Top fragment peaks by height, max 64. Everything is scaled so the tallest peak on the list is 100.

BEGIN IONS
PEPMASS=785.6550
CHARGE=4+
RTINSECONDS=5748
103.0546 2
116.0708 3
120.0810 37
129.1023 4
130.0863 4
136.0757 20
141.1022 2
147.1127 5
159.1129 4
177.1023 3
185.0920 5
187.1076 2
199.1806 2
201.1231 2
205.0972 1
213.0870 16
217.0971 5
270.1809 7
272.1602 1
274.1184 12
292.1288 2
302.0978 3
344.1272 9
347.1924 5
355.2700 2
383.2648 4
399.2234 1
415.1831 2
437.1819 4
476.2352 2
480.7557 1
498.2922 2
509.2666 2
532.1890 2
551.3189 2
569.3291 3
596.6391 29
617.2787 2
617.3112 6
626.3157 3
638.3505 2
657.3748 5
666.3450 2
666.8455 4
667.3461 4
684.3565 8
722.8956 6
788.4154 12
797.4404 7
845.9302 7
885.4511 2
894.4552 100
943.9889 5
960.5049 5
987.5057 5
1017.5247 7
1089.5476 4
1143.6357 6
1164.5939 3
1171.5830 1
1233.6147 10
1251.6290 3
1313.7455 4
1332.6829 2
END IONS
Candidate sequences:
#1 VGLIDADIYGFSVPDMM[+15.9949]GITVRPTIEGEK [weak, 45%]
#2 VGLIDADIYGFSVPDM[+15.9949]MGITVRPTIEGEK [weak, 45%]
Protein: Iron-sulfur cluster carrier protein (salA, P50863)
Position in protein: 138-166
Taxon: Bacillus subtilis
Matched peaks under the best match:
Imm-F	120.0810
a2	129.1023
y1-NH3	130.0863
Imm-Y	136.0757
y1	147.1127
b3	270.1809
int(GIT)	272.1602
int(GFS-H2O)	274.1184
int(GFS)	292.1288
int(DAD)	302.0978
int(PDM)	344.1272
a4	355.2700
b4	383.2648
int(GLID)	399.2234
int(IDAD)	415.1831
b5	498.2922
b6-H2O	551.3189
b6	569.3291
b7-H2O	666.3450
b7	684.3565
b8	797.4404
b9	960.5049
b10	1017.5247
b11	1164.5939
b12-H2O	1233.6147
b12	1251.6290
b13-H2O	1332.6829

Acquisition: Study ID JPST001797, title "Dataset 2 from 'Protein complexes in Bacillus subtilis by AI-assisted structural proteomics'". The sample was prepared from Bacillus subtilis subsp. subtilis str. 168. The digest was prepared with trypsin. Spectrometer: Q Exactive HF.